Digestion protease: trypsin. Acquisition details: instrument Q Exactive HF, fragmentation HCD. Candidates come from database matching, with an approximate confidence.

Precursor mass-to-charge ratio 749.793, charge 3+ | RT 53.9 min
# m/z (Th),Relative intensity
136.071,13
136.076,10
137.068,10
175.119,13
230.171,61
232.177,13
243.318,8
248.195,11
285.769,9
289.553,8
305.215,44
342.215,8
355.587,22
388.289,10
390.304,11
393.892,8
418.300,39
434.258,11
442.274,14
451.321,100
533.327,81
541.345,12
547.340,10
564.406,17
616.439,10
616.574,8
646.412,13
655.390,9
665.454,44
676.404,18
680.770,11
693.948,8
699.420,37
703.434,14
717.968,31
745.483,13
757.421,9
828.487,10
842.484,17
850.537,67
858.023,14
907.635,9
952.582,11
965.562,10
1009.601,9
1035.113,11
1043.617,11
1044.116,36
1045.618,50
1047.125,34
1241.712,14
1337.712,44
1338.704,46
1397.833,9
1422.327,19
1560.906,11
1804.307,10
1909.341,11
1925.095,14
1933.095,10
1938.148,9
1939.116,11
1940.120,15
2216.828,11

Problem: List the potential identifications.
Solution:
1) [TMTpro]-LDLGFK[TMTpro]DGQTIK[TMTpro], 99%

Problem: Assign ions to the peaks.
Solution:
305.215 → tag ion
390.304 → a1
418.300 → b1
451.321 → y1
533.327 → b2
564.406 → y2
646.412 → b3
665.454 → y3
699.420 → b7++
703.434 → b4
842.484 → b10++
850.537 → y5
858.023 → y10++
965.562 → y6
1397.833 → b7

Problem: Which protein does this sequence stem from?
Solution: Adaptin ear-binding coat-associated protein 2 (Necap2, Q9D1J1), residues 148 to 159.

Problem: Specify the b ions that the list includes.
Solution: b1, b2, b3, b4, b7 and b10.